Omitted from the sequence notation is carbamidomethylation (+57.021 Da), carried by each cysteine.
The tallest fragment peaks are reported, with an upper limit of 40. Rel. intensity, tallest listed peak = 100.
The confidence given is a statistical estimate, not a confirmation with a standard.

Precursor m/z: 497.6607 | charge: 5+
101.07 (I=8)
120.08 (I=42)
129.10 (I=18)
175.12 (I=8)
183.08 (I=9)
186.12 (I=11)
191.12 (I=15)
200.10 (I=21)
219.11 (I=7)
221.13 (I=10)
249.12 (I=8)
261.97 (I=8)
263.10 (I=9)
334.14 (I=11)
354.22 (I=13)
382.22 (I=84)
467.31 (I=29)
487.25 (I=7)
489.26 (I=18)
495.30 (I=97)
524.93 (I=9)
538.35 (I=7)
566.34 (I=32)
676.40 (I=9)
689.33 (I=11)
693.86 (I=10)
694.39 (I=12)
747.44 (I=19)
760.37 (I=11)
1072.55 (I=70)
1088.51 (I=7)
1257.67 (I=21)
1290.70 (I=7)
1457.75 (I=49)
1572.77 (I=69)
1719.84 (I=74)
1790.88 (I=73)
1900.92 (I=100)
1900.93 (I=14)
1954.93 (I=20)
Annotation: 175.12 y1, 489.26 y4, 689.33 y6, 760.37 y7, 1072.55 y10, 1257.67 y12, 693.86 y13^2+, 1457.75 y14, 1572.77 y15, 524.93 y15^3+, 1719.84 y16, 1790.88 y17, 382.22 b4, 495.30 b5, 566.34 b6, 694.39 b7, 1900.93 y18-H2O, 354.22 a4, 467.31 a5, 538.35 a6, 186.12 internal-GK, 191.12 internal-AF-CO, 200.10 internal-AQ, 219.11 internal-AF, 263.10 internal-FD, 334.14 internal-AFD, 101.07 imm Q, 120.08 imm F
First choice: RGPAIAQAFDAEGKPSKAAEGWAR - confident, 99%
Modifications: none | Error: +0.1 ppm | Intensity explained: 79% | Bond coverage: 14 of 23 | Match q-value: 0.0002

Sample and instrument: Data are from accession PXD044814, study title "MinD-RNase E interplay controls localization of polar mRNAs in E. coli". The biological source of the sample is Escherichia coli. Experimental condition: strain: chi1488 (minicell-producing); material: minicells (cell poles); extract: anti-GFP pull-down of MS2-GFP-bound RNA, on-bead tryptic digest. Protease used: trypsin. Mass spectrometer: Q Exactive Plus. Fragment m/z values are singly charged equivalents where a charge could be assigned, and as recorded otherwise.